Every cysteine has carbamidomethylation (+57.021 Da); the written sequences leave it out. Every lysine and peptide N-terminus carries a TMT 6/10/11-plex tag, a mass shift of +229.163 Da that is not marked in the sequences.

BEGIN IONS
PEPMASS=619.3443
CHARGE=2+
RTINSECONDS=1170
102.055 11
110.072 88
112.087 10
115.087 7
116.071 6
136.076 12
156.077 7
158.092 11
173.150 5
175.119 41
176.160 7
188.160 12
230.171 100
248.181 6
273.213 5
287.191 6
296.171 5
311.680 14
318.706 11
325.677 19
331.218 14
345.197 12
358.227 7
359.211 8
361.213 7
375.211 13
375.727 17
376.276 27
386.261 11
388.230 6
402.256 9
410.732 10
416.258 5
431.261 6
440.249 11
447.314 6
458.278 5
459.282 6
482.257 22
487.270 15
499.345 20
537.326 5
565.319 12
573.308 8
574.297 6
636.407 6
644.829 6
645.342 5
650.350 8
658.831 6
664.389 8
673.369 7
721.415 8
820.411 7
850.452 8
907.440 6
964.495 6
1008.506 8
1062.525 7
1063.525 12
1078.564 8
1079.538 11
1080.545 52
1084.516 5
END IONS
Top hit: TAYVGENVR
Match probability: 0.99
Competing matches: nothing close
Molecular formula: C51[13C]4H89N14[15N]O17
Monoisotopic mass: 1236.6665 Da
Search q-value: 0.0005
Protein: Titin (TTN, Q8WZ42)
Position in protein: 32627-32635
Fragment assignments: 175.119 is y1, 388.230 is y3, 574.297 is y5, 673.369 is y6, 331.218 is b1, 402.256 is b2, 565.319 is b3, 664.389 is b4, 721.415 is b5, 850.452 is b6, 964.495 is b7, 158.092 is y1-NH3, 537.326 is a3, 102.055 is immonium E, 112.087 is immonium R-NH3, 136.076 is immonium Y, 230.171 is whole tag

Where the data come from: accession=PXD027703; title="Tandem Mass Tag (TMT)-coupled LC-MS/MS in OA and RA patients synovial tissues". Species of origin: Homo sapiens. Sample details: run type: fraction series; material: synovial tissue; mixed groups: rheumatoid arthritis pools and osteoarthritis pools; extract: high pH reversed-phase peptide fraction. The sample was digested using trypsin. Peptides were fragmented with HCD and the spectra were recorded on Q Exactive.